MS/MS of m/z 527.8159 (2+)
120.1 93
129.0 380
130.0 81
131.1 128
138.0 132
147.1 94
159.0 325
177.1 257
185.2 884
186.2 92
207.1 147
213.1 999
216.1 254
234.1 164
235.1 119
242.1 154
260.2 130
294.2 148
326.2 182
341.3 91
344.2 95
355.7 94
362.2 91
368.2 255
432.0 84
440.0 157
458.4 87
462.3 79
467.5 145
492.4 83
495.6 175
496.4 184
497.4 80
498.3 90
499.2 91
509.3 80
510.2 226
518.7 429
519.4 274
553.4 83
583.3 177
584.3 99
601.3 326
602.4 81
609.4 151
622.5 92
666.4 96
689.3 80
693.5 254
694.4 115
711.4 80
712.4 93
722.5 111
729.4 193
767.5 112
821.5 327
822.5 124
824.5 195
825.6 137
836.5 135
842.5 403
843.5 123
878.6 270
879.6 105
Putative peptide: VLIKPAAQGTG
How sure: almost certain, 99%
Molecular formula: C47H83N13O14
Calculated mass: 1053.6182 Da
Explained intensity: 53%
Backbone bonds with an ion: 7 of 10
Precursor neutral mass: 1053.617 Da
Specificity: one end was not made by the enzyme
Stretches of unproven order: V1-L2, P5-A6, T10-G11
Fragment ions: 213.1 (b2); 185.2 (a2); 518.7 (precursor-18^2); 842.5 (y9); 821.5 (b8); 601.3 (y7); 878.6 (b9); 177.1 (y2); 216.1 (y3-18); 693.5 (b7); 729.4 (y8); 326.2 (b3); 583.3 (y7-18); 234.1 (y3); 822.5 (b8 iso1); 843.5 (y9 iso1); 694.4 (b7 iso1); 879.6 (b9 iso1); 344.2 (y4-18); 712.4 (y8-17); 622.5 (b6); 362.2 (y4); 602.4 (y7 iso1); 711.4 (y8-18)

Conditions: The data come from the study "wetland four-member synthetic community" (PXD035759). Protease: trypsin. For these measurements the instrument was LTQ Orbitrap Elite and fragmentation was done by HCD. Fragment tolerance: 0.5 m/z.